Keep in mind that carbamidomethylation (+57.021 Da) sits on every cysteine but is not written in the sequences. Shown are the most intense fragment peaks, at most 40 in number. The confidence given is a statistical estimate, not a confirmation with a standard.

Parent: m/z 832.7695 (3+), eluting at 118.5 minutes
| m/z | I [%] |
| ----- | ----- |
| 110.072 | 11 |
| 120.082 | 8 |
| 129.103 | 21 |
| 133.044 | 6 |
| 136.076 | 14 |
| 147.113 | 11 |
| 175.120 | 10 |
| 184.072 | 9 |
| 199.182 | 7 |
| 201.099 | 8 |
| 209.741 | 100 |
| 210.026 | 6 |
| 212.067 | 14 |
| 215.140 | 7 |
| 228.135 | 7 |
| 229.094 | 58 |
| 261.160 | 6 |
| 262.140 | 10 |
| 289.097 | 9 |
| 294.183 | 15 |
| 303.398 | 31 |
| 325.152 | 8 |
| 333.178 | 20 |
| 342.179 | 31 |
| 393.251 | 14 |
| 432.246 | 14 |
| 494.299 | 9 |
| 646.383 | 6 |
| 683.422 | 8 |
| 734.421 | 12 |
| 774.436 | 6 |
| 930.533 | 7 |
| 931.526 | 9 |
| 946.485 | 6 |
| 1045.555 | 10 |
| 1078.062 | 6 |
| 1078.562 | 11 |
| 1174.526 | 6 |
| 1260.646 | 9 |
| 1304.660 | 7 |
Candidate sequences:
- NNLPPVVTLCQGGTDVGQTLVADK 0.99
Modifications: only the fixed ones
Theoretical neutral mass: 2495.2690 Da
Share of listed intensity explained: 59%
Bonds covered: 12 of 23
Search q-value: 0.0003
Protein: aldehyde dehydrogenase (NAD(+)) (Aldh7A1, Q8SXQ1)
Measured neutral mass: 2495.287 Da
Annotated peaks: 147.11 y1 | 262.14 y2 | 333.18 y3 | 432.25 y4 | 646.38 y6 | 774.44 y7 | 930.53 y9 | 1045.56 y10 | 1260.65 y13 | 1078.06 y21²⁺ | 229.09 b2 | 342.18 b3 | 734.42 b7 | 129.10 y1-H2O | 212.07 b2-NH3 | 325.15 b3-NH3 | 931.53 b9-NH3 | 201.10 a2 | 215.14 int. TL | 228.14 int. NL | 289.10 int. CQ | 294.18 int. PPV | 393.25 int. PPVV | 494.30 int. PPVVT | 133.04 imm. C(cam) | 1078.56 y21²⁺ isotope

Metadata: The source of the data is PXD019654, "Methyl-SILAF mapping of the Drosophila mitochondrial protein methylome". The biological material was derived from Drosophila melanogaster. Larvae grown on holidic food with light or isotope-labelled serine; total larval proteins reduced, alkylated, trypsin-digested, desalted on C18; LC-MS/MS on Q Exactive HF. The sample was digested using trypsin. Fragmentation was carried out by HCD.